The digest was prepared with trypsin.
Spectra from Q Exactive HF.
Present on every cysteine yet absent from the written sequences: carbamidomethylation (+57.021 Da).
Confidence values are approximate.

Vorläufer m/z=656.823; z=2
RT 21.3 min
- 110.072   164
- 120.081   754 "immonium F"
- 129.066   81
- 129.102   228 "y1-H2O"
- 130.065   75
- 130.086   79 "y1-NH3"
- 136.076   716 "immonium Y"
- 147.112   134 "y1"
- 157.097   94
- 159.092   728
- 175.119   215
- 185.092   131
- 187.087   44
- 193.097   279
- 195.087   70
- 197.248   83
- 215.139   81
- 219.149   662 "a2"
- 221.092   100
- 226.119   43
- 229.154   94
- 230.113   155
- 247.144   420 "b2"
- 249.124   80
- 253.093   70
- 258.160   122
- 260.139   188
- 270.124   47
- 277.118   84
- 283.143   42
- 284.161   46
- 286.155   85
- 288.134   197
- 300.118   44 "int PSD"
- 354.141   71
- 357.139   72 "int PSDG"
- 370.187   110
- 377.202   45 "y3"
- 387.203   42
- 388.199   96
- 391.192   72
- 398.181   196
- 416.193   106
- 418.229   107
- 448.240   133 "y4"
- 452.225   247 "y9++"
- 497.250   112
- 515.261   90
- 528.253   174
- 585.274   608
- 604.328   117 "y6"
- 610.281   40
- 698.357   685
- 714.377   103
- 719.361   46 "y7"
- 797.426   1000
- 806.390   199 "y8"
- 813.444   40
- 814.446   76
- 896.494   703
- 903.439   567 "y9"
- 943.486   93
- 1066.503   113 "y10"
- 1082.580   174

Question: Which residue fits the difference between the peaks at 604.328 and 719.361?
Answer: The distance between the peaks is 115.033, which fits the residue mass of aspartate (D), 115.027.

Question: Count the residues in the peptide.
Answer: It contains 12 residues.

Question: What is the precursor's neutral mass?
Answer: Neutral mass: 1311.631 Da; formula: (m/z − 1.00728) × 2.

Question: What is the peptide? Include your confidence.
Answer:
#1 VFYPSDGVATEK	99%

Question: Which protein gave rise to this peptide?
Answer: Transketolase (TKT, P29401), residues 445 to 456.

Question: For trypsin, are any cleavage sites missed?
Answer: The peptide contains none.